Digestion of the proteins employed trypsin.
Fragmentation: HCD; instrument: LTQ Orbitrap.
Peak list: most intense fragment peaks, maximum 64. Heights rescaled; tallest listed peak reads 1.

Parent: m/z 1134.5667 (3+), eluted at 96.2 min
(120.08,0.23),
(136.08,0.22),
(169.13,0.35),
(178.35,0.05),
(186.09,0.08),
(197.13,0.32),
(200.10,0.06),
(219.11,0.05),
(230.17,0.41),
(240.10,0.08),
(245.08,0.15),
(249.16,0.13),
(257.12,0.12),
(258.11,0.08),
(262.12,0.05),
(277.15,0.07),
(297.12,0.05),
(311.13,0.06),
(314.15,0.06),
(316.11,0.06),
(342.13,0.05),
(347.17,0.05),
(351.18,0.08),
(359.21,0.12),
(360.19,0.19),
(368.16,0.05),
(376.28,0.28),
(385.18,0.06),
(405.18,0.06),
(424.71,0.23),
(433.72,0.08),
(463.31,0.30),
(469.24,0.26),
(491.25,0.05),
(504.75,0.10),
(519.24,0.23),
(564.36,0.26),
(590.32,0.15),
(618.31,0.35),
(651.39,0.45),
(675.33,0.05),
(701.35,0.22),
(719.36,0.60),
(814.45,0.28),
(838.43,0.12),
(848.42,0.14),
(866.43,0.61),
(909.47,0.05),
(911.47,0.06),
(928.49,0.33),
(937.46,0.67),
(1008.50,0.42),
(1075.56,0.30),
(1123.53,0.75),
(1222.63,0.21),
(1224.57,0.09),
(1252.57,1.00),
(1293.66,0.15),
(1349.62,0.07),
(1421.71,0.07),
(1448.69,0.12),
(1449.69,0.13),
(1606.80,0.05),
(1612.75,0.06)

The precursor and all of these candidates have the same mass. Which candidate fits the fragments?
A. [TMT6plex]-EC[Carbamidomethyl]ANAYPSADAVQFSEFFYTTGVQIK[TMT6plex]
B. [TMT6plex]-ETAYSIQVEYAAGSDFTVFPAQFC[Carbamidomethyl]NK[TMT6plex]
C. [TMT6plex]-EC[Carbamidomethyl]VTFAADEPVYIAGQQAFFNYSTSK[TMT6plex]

C
b and y ions with a match: 3 for A, 2 for B and 22 for C.

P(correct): 0.99
Annotated peaks: b_9 = 1252.57; b_8 = 1123.53; b_6 = 937.46; b_5 = 866.43; b_4 = 719.36; y_4 = 651.39; b_7 = 1008.50; cleaved tag = 230.17; b_3 = 618.31; PV-CO internal = 169.13; y_6 = 928.49; PV internal = 197.13; y_2 = 463.31; y_7 = 1075.56; y_1 = 376.28; y_5 = 814.45; y_3 = 564.36; imm. F = 120.08; b_2 = 519.24; imm. Y = 136.08; b_4-H2O = 701.35; y_8 = 1222.63; PVY internal = 360.19; y_9 = 1293.66; a_3 = 590.32; DE internal = 245.08; b_5-H2O = 848.42; YI-CO internal = 249.16; b_11 isotope = 1449.69; QQ internal = 257.12; a_5 = 838.43; b_11 = 1448.69; b_1 = 359.21; a_9 = 1224.57; AAD internal = 258.11; GQ internal = 186.09; y_10 = 1421.71; YI internal = 277.15; b_10 = 1349.62; AGQQ internal = 385.18; GQQ internal = 314.15; ADE internal = 316.11; FAAD internal = 405.18; y_6-NH3 = 911.47; QA internal = 200.10; y_12 = 1606.80; a_6 = 909.47; FN internal = 262.12; QAF internal = 347.17; DEP internal = 342.13; FA internal = 219.11; a_2 = 491.25